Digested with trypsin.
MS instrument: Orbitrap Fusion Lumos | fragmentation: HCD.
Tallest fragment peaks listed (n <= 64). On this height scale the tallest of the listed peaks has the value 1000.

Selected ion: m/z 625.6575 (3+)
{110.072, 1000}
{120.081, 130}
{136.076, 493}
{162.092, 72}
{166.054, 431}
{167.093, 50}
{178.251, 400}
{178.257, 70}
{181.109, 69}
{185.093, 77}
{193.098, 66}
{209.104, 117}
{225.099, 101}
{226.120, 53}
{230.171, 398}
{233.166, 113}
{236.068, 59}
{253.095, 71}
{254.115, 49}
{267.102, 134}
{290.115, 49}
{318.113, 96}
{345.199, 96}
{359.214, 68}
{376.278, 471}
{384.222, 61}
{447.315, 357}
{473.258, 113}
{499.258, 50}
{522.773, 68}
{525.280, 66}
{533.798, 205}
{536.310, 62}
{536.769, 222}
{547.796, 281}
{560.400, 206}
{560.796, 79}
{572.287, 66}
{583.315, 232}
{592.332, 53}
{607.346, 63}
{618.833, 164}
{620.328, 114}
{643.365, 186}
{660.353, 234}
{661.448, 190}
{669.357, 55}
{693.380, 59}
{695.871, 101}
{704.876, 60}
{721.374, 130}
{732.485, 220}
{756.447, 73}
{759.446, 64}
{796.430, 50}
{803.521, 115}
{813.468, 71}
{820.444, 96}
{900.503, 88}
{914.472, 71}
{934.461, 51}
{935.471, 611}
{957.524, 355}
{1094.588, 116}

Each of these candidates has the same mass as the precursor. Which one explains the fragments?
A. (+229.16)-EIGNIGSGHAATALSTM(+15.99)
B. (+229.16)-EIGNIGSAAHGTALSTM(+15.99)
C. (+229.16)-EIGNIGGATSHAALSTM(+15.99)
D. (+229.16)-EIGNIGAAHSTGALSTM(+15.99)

Pick A, (+229.16)-EIGNIGSGHAATALSTM(+15.99). Matched b and y fragment ions: 14 for A, 10 for B, 8 for C and 8 for D.

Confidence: near certain
Matched peaks: 110.072 -> imm H, 166.054 -> y(1), 230.171 -> intact tag, 267.102 -> y(2), 359.214 -> b(1), 547.796 -> b(9)²⁺, 583.315 -> b(10)²⁺, 618.833 -> b(11)²⁺, 643.365 -> b(4), 660.353 -> b(12)-H2O²⁺, 669.357 -> b(12)²⁺, 695.871 -> b(13)-H2O²⁺, 704.876 -> b(13)²⁺, 756.447 -> b(5), 813.468 -> b(6), 900.503 -> b(7), 957.524 -> b(8), 1094.588 -> b(9)